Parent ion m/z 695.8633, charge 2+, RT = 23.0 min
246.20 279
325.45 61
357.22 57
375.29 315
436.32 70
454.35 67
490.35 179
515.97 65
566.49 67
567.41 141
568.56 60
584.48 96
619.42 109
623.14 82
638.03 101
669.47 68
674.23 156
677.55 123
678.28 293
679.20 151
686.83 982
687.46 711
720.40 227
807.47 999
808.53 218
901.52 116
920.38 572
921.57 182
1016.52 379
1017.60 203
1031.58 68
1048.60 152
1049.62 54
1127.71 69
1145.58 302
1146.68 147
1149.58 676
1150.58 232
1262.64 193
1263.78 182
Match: KLTQLSTEDEAR (prob. 0.99)
Modified residues: none | Theoretical neutral mass: 1389.7100 Da | Mass error: +1.5 ppm | Intensity explained: 81% | Cleavages seen: 10 of 11 | Measured neutral mass: 1389.712 Da
Assigned peaks: [(246.20, "y2"), (375.29, "y3"), (490.35, "y4"), (619.42, "y5"), (720.40, "y6"), (807.47, "y7"), (920.38, "y8"), (1048.60, "y9"), (1149.58, "y10"), (1262.64, "y11"), (584.48, "b5"), (901.52, "b8"), (1016.52, "b9"), (1145.58, "b10"), (357.22, "y3-H2O"), (1031.58, "y9-NH3"), (515.97, "y9-H2O++"), (325.45, "b3-H2O"), (454.35, "b4-NH3"), (566.49, "b5-H2O"), (567.41, "b5-NH3"), (1127.71, "b10-H2O"), (686.83, "precursor-H2O++"), (568.56, "b5-NH3 M+1"), (808.53, "y7 M+1"), (921.57, "y8 M+1"), (1017.60, "b9 M+1"), (1049.62, "y9 M+1"), (1146.68, "b10 M+1"), (1150.58, "y10 M+1"), (1263.78, "y11 M+1")]

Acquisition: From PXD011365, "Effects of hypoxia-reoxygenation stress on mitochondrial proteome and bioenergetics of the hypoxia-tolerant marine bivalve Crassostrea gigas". The biological source of the sample is Magallana gigas. Proteins were proteolysed with trypsin. Ion dissociation was performed by CID. Fragments were measured at unit resolution, so match them within 0.5 m/z.